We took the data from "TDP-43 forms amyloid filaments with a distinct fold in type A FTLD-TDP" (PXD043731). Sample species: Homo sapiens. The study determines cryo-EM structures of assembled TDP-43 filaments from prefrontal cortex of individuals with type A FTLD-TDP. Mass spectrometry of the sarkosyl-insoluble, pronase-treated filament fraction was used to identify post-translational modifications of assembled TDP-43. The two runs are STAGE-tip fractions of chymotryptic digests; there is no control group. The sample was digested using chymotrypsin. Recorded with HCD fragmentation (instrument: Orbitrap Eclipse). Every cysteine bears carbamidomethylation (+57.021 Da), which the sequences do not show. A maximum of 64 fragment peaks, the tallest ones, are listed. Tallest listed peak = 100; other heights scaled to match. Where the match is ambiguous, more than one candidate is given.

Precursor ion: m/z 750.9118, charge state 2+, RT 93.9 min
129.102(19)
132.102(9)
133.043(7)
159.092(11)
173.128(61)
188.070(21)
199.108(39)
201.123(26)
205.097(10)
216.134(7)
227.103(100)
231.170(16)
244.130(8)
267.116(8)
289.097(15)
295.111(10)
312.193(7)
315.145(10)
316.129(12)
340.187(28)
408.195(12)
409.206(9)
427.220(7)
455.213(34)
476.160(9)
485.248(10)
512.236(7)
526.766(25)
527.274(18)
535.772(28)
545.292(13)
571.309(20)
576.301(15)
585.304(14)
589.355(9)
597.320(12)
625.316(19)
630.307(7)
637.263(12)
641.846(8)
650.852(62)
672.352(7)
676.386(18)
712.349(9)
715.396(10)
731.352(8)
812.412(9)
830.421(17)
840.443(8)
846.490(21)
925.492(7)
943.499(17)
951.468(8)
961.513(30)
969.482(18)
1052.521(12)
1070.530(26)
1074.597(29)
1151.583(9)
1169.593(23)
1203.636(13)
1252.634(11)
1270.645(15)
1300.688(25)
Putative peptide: SLPEIDGLSKETVL, 99%
Precursor mass error: +0.5 ppm
Matched intensity: 61%
Cleavage: one end was not made by the enzyme
Order not shown by the fragments: S1-L2, K10-E11
Fragment annotation:
  132.10 y1
  173.13 a2
  199.11 PE-CO internal
  201.12 b2
  216.13 SK internal
  227.10 PE internal
  231.17 y2
  340.19 LPE internal
  409.21 b4-H2O
  427.22 b4
  455.21 PEID internal
  512.24 PEIDG internal
  576.30 b11-H2O^2
  585.30 b11^2
  589.36 y5
  625.32 PEIDGL internal
  641.85 y12-H2O^2
  650.85 y12^2
  676.39 y6
  712.35 b7
  846.49 y8
  943.50 y9-H2O
  961.51 y9
  1074.60 y10
  1151.58 b11-H2O
  1169.59 b11
  1203.64 y11
  1252.63 b12-H2O
  1270.65 b12
  1300.69 y12